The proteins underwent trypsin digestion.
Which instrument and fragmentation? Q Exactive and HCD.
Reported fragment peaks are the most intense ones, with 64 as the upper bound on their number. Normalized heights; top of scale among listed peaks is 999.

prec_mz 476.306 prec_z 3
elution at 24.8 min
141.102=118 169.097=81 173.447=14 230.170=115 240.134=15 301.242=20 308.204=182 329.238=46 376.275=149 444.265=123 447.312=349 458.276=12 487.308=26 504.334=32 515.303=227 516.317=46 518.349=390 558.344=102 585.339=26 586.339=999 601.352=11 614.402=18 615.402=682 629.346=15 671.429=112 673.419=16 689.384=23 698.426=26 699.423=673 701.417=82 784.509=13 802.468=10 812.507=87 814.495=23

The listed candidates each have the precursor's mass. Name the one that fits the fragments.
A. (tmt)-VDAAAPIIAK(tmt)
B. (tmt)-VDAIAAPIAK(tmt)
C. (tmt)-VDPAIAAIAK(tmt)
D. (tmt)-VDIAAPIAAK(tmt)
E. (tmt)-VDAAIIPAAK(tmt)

Answer: E ((tmt)-VDAAIIPAAK(tmt)).

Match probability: 0.99
Annotated peaks: b4 586.339; y4 615.402; b5 699.423; y3 518.349; y2 447.312; b3 515.303; y4^2+ 308.204; y1 376.275; b2 444.265; int. PA-28 141.102; tag ion 230.170; a5 671.429; a4 558.344; b6 812.507; int. PA 169.097; b1 329.238; a3 487.308; a1 301.242; int. PAA 240.134; a6 784.509